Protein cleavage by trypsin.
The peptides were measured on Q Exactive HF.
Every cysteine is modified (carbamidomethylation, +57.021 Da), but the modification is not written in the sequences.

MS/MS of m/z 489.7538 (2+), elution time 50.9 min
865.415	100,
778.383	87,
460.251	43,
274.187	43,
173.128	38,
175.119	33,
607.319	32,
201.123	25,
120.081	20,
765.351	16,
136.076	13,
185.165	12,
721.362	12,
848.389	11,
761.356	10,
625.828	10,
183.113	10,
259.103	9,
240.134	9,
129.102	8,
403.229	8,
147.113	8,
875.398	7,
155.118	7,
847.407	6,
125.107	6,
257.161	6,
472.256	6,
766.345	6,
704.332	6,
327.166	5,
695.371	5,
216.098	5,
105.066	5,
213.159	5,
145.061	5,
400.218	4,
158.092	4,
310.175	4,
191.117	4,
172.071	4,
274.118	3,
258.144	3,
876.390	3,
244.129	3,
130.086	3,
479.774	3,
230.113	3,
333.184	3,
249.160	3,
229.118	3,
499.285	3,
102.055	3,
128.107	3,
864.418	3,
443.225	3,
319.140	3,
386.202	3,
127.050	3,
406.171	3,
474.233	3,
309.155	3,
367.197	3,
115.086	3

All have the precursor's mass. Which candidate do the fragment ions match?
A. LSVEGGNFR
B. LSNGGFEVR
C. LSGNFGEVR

Choice C (LSGNFGEVR). Match counts for b and y ions: 4 for A, 7 for B and 10 for C.

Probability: 99%
Ions assigned:
y1: 175.119
y2: 274.187
y3: 403.229
y4: 460.251
y5: 607.319
y6: 721.362
y7: 778.383
y8: 865.415
b2: 201.123
b3: 258.144
y1-NH3: 158.092
y2-NH3: 257.161
y3-NH3: 386.202
y4-NH3: 443.225
y6-NH3: 704.332
y7-NH3: 761.356
y8-H2O: 847.407
y8-NH3: 848.389
b2-H2O: 183.113
b3-H2O: 240.134
a2: 173.128
int SG-H2O: 127.050
int SG: 145.061
int GN: 172.071
int EV: 229.118
int SGN: 259.103
int GNF: 319.140
int SGNF: 406.171
imm E: 102.055
imm F: 120.081